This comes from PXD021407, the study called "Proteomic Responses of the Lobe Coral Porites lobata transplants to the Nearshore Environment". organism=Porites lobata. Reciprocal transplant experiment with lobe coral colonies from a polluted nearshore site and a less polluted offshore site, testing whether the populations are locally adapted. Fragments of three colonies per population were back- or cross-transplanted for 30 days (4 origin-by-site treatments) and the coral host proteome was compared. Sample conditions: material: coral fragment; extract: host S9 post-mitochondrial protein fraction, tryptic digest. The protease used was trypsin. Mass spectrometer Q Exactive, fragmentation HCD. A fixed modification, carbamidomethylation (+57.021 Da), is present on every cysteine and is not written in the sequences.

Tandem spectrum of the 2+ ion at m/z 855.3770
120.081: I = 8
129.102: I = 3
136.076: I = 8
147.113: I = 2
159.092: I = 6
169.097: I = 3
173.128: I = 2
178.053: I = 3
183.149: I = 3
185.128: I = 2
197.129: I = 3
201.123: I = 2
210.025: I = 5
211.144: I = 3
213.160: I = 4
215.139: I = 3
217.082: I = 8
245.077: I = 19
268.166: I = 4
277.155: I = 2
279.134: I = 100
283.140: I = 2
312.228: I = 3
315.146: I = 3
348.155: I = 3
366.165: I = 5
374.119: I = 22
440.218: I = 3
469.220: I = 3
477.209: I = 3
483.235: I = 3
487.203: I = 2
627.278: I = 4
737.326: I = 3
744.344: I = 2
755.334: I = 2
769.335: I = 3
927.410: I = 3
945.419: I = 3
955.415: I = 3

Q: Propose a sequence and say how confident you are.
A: DEEIGGPAWQFGGSPY
P(correct): 0.99

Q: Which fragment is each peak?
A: F immonium = 120.08, Y immonium = 136.08, W immonium = 159.09, internal-PA = 169.10, a2+ = 217.08, b2+ = 245.08, y2+ = 279.13, internal-GGPA = 283.14, internal-WQ = 315.15, y3-H2O+ = 348.16, y3+ = 366.17, b3+ = 374.12, internal-PAWQ = 483.24, b4+ = 487.20, y6+ = 627.28, y7-H2O+ = 737.33, y7+ = 755.33, b8+ = 769.34, b9+ = 955.42

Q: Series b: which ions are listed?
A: b2, b3, b4, b8 and b9.

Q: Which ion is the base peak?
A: The peak at m/z 279.134 belongs to y2+, i.e. the last 2 residues (PY), charge 1+.

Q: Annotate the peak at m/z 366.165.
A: At m/z 366.165 the ion is y3+, which denotes the last 3 residues (SPY), charge 1+.